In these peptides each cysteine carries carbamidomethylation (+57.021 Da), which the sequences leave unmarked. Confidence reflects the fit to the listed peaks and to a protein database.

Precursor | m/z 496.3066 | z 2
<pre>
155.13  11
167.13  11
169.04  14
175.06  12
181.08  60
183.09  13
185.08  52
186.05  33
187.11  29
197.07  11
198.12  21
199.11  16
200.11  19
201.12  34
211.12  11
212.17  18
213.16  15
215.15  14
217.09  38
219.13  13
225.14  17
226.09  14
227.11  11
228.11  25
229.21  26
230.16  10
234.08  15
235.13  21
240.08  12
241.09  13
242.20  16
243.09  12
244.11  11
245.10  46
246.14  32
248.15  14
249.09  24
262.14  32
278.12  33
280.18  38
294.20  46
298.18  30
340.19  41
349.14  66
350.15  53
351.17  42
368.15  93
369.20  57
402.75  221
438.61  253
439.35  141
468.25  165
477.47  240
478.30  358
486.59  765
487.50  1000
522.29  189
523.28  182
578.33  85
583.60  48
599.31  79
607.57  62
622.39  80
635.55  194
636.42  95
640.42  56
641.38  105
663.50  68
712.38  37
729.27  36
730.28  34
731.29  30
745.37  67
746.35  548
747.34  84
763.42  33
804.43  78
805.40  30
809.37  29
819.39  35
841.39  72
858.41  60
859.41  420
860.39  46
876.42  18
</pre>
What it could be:
  K[+4.0251]IFTFAEK[+4.0251] (confidence 0.99)
Modified residues: a SILAC label on K1 and a SILAC label on K8 | Precursor error: -0.3 ppm | Matched intensity: 34% | Protein: Tyrosine--tRNA ligase, cytoplasmic (YARS1, P54577) | Location: 190-197 | Neutral mass: 990.599 Da | Residues the ladder does not order: T4-F5, E7-K8
Ion assignments: 487.50 (prec-18(2+)); 746.35 (y6); 859.41 (y7); 641.38 (b5); 747.34 (y6 13C); 599.31 (y5); 860.39 (y7 13C); 351.17 (y3); 280.18 (y2); 712.38 (b6); 262.14 (y2-18); 229.21 (b2-17); 228.11 (b2-18)

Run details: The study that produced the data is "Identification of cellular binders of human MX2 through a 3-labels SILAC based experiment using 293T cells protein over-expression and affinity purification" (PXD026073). The analysed material came from Homo sapiens. SILAC-labelled 293T cells transfected with tagged constructs; streptavidin affinity purification; pooled samples on SDS-PAGE, in-gel trypsin digestion; nanoLC C18 reversed phase, Orbitrap Velos Pro, data-dependent Top20 CID. Sample conditions: strain: 293T; material: cell lysate; extract: streptavidin affinity purification. Protease for the digest: trypsin. The data come from LTQ Orbitrap Velos. Expect fragment mass errors of up to 0.5 m/z.